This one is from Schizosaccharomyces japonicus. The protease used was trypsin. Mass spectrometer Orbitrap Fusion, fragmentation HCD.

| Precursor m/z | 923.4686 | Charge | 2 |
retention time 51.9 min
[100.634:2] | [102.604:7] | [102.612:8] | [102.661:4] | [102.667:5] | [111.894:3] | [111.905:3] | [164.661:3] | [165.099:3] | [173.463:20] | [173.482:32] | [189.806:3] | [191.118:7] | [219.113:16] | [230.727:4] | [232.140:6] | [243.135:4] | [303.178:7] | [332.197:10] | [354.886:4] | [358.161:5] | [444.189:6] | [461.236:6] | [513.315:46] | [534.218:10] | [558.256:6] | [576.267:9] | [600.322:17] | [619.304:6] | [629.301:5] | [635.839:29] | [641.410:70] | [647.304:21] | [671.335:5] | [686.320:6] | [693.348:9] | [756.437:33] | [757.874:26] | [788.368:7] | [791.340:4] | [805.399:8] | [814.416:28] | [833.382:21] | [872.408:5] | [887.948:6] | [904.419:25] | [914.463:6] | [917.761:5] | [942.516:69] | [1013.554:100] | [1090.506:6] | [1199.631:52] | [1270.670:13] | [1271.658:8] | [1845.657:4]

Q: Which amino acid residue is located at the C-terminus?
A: R = arginine.

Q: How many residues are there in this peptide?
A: 16 residues long.

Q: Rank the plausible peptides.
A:
- AFIEDAWAWDKPIAGR - high, 99%

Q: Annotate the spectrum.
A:
- 232.140: y(2)
- 303.178: y(3)
- 513.315: y(5)
- 641.410: y(6)
- 756.437: y(7)
- 942.516: y(8)
- 1013.554: y(9)
- 1199.631: y(10)
- 600.322: y(10)(2+)
- 1270.670: y(11)
- 635.839: y(11)(2+)
- 693.348: y(12)(2+)
- 757.874: y(13)(2+)
- 814.416: y(14)(2+)
- 887.948: y(15)(2+)
- 219.113: b(2)
- 332.197: b(3)
- 461.236: b(4)
- 576.267: b(5)
- 647.304: b(6)
- 833.382: b(7)
- 904.419: b(8)
- 1090.506: b(9)
- 558.256: b(5)-18
- 191.118: a(2)
- 914.463: parent-18(2+)
- 243.135: int. IE
- 358.161: int. IED
- 444.189: int. DAWA

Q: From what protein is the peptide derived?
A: Translation elongation factor EF-1 gamma subunit (SJAG_02017, B6JZH7), residues 382 to 397.